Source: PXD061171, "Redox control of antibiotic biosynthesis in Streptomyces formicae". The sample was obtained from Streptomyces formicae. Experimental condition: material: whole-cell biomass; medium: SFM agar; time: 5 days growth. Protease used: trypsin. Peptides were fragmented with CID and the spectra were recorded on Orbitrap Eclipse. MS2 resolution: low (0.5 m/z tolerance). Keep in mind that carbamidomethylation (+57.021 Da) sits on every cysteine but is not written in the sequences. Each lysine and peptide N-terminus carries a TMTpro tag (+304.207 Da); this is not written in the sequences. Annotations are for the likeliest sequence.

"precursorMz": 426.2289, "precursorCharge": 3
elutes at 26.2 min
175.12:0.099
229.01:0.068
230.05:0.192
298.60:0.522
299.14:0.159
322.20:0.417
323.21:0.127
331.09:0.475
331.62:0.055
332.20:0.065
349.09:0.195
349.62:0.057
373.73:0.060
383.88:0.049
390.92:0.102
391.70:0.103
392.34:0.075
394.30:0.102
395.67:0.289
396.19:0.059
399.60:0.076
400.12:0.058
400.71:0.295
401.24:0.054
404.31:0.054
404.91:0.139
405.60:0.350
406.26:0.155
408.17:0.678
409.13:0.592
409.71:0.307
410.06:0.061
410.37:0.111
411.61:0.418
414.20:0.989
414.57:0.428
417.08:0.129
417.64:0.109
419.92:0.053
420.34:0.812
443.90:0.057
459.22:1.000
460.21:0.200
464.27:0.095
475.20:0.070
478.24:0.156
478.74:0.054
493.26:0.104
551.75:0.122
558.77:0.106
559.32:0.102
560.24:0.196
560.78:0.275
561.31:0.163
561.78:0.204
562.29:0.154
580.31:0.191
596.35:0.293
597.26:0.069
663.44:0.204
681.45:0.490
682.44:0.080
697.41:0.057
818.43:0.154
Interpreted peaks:
y1 175.12
y4++ 298.60
y2 322.20
y5++ 349.09
y6-H2O++ 383.88
b1 392.34
b5-H2O++ 400.71
b5++ 409.71
p-H2O+++ 420.34
y3 459.22
y3 M+1 460.21
b2-H2O 475.20
b6++ 478.24
b2 493.26
b7++ 551.75
b3 580.31
y4 596.35
y4 M+1 597.26
b4 681.45
b4 M+1 682.44
y5 697.41
b5 818.43
Assignment: STSTHHFR (prob. 99%)
Chemical formula: C49[13C]7H86N16[15N]2O16
Calculated monoisotopic mass: 1275.6645 Da
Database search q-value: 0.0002
Source protein: Transcriptional regulator, ArsR family (KY5_0954c, A0A291Q2Y5)
Location: 61-68